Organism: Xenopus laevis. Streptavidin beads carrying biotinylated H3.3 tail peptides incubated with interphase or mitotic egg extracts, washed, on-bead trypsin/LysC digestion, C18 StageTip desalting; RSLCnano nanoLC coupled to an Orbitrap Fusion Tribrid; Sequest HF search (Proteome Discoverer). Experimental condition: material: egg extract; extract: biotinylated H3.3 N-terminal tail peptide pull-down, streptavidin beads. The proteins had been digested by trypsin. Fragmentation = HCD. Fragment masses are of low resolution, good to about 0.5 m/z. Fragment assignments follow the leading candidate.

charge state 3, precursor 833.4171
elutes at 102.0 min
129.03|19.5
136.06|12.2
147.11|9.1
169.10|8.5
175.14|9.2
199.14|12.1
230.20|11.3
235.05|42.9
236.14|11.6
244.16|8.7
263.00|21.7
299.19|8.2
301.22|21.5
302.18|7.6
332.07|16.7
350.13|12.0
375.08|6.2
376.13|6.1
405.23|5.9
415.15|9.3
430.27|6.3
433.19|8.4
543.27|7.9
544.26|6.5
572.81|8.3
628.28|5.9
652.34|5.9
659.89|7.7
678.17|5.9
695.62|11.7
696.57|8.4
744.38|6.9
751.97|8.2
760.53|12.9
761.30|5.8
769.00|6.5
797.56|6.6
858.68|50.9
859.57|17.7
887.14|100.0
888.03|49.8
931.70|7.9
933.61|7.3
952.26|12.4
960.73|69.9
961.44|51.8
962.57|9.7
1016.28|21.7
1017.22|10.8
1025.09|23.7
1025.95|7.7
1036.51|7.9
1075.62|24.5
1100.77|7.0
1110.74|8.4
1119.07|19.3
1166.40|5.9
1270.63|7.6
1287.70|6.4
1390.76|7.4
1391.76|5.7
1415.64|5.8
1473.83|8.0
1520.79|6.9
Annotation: 147.11 y1+ +K; 244.16 y2+ +P; 301.22 y3+ +G; 430.27 y4+ +E; 543.27 y5+ +L; 1287.70 y11+; 1390.76 y12+ +C; 760.53 y13++ +E; 858.68 y15++ +PV; 572.81 y15+++; 887.14 y16++ +G; 960.73 y17++ +F; 263.00 b2+ +DF; 350.13 b3+ +S; 129.03 y1-H2O+; 1270.63 y11-NH3+; 332.07 b3-H2O+; 433.19 b4-H2O+; 961.44 b9-H2O+; 235.05 a2+; 1119.07 y20++ or b20-H2O++; 962.57 b9-H2O+ isotope; 1391.76 y12+ isotope
Top hit: DFSTQFGPVECLNTRLFLEGPK (very high, 99%)
Modifications: none; Calculated monoisotopic mass: 2497.2311 Da; Precursor error: -0.7 ppm; Intensity explained: 55%; Cleavages seen: 13 of 21; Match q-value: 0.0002; Stretches of unproven order: D1-F2, T4-Q5, P8-V9, L12-F17